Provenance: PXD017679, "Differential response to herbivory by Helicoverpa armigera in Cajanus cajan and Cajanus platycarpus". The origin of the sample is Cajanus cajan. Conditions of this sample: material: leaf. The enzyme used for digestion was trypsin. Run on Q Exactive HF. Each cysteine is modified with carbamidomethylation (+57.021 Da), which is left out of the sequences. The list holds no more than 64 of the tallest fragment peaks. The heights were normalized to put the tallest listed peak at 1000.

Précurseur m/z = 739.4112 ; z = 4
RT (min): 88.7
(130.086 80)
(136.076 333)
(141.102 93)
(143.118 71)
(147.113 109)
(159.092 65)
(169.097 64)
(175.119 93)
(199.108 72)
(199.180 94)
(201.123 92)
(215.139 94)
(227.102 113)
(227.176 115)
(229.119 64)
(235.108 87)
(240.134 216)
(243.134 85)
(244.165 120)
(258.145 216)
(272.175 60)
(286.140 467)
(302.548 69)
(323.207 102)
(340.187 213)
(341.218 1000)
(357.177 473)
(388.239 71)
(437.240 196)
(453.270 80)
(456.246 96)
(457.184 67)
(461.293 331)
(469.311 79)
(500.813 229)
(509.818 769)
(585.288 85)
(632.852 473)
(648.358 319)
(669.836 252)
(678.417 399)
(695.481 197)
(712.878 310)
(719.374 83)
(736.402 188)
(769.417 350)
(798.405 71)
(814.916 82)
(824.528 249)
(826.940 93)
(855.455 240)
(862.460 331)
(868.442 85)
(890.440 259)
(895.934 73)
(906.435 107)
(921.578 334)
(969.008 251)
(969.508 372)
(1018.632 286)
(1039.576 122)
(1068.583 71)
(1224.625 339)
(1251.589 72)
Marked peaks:
147.113  y1
244.165  y2
341.218  y3
469.311  y4
695.481  y6
824.528  y7
921.578  y8
461.293  y8++
1018.632  y9
509.818  y9++
286.140  b3
357.177  b4
456.246  b5
585.288  b6
669.836  b12++
719.374  b13++
798.405  b15++
969.008  b18++
130.086  y1-NH3
323.207  y3-H2O
500.813  y9-H2O++
1068.583  b10-H2O
258.145  a3
199.108  int. PE-CO
199.180  int. LL-CO
201.123  int. VT
215.139  int. EL-CO
227.102  int. PE
227.176  int. LL
229.119  int. VE
243.134  int. EL
340.187  int. PEL
437.240  int. PPEL
453.270  int. PELI
678.417  int. PPELIK
136.076  immonium Y
969.508  b18++ isotope
Rank 1: DGIAVEKPIYN[Deamidated]HVTGLLDPPELIKPPK, highly likely, 90%
Modifications: deamidation on N11; Monoisotopic mass: 2953.6165 Da; Error: -0.3 ppm; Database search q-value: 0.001; Organism: Cajanus cajan